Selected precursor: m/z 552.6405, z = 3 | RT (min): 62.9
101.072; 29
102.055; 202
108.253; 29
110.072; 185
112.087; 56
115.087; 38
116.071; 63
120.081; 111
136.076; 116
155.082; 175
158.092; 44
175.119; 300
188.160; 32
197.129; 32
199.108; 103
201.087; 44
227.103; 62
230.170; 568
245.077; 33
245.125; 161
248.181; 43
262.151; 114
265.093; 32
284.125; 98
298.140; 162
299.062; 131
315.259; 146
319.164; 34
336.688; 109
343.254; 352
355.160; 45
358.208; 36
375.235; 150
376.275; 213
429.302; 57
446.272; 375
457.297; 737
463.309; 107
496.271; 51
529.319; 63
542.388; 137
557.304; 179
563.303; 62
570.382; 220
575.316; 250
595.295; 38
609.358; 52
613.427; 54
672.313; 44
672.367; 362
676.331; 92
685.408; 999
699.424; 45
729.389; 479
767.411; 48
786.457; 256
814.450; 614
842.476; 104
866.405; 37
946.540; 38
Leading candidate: (tmt)-LNIDEIGPQ(deam)ALSR (very high)
Modifications: a TMT 6/10/11-plex tag on the N-terminus and deamidation on Q9
Elemental formula: C69[13C]4H123N18[15N]O24
Precursor error: -5.8 ppm
Intensity explained: 81%
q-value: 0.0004
Neutral mass: 1654.900 Da
Peak annotations:
101.072; 29 "n/a"
102.055; 202 "Imm-E"
108.253; 29 "n/a"
110.072; 185 "n/a"
112.087; 56 "Imm-R-NH3"
115.087; 38 "n/a"
116.071; 63 "n/a"
120.081; 111 "n/a"
136.076; 116 "n/a"
155.082; 175 "GP internal"
158.092; 44 "y1-NH3+"
175.119; 300 "y1+"
188.160; 32 "n/a"
197.129; 32 "n/a"
199.108; 103 "PQ(deam)-CO internal"
201.087; 44 "Q(deam)A internal"
227.103; 62 "PQ(deam) internal"
230.170; 568 "whole tag"
245.077; 33 "DE internal"
245.125; 161 "y2-NH3+"
248.181; 43 "n/a"
262.151; 114 "y2+"
265.093; 32 "n/a"
284.125; 98 "GPQ(deam) internal"
298.140; 162 "PQ(deam)A internal"
299.062; 131 "n/a"
315.259; 146 "a1+"
319.164; 34 "n/a"
336.688; 109 "y6++"
343.254; 352 "b1+"
355.160; 45 "GPQ(deam)A internal"
358.208; 36 "y3-NH3+"
375.235; 150 "y3+"
376.275; 213 "n/a"
429.302; 57 "a2+"
446.272; 375 "y4+"
457.297; 737 "b2+"
463.309; 107 "n/a"
496.271; 51 "n/a"
529.319; 63 "n/a"
542.388; 137 "a3+"
557.304; 179 "y5-H2O+"
563.303; 62 "n/a"
570.382; 220 "b3+"
575.316; 250 "y5+"
595.295; 38 "n/a"
609.358; 52 "n/a"
613.427; 54 "n/a"
672.313; 44 "n/a"
672.367; 362 "y6+"
676.331; 92 "n/a"
685.408; 999 "b4+"
699.424; 45 "n/a"
729.389; 479 "y7+"
767.411; 48 "n/a"
786.457; 256 "a5+"
814.450; 614 "b5+"
842.476; 104 "y8+"
866.405; 37 "n/a"
946.540; 38 "n/a"

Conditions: organism=Danio rerio. Sample details: material: testis; time: 21 days exposure. Proteins were subjected to digestion with trypsin. Recorded on Q Exactive.